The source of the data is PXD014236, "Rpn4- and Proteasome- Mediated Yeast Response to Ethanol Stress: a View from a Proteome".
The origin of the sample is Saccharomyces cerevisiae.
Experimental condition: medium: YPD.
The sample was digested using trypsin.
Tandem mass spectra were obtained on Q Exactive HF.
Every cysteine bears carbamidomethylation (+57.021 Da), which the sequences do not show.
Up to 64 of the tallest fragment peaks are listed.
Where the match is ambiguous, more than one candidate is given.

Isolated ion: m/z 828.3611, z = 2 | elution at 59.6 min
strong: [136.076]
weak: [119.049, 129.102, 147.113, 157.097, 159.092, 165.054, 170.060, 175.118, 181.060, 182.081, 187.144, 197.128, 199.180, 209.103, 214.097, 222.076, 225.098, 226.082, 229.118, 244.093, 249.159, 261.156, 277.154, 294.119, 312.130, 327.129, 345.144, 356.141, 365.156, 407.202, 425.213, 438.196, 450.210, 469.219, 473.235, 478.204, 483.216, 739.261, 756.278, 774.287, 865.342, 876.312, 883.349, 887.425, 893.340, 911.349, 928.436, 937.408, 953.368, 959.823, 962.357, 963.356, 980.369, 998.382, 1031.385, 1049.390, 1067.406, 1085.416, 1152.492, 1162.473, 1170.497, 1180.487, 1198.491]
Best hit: ENTDENAHSSLIYY (99%)
Modifications: none
Chemical formula: C71H102N18O28
Intensity explained: 62%
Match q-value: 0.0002
Protein match: Clustered mitochondria protein 1 (CLU1, Q03690)
Order taken from the database: E1-N2, D4-A7, I12-Y13
Ions assigned: 136.076 [immonium Y]; 182.081 [y1]; 209.103 [int(AH)]; 225.098 [int(HS)]; 226.082 [b2-H2O]; 244.093 [b2]; 249.159 [int(IY-CO)]; 277.154 [int(IY)]; 294.119 [int(HSS-H2O)]; 312.130 [int(HSS)]; 327.129 [b3-H2O]; 345.144 [b3]; 425.213 [int(HSSL)]; 756.278 [b7-H2O]; 774.287 [b7]; 883.349 [a8]; 893.340 [b8-H2O]; 911.349 [b8]; 980.369 [b9-H2O]; 998.382 [b9]; 1067.406 [b10-H2O]; 1085.416 [b10]; 1170.497 [a11]; 1180.487 [b11-H2O]; 1198.491 [b11]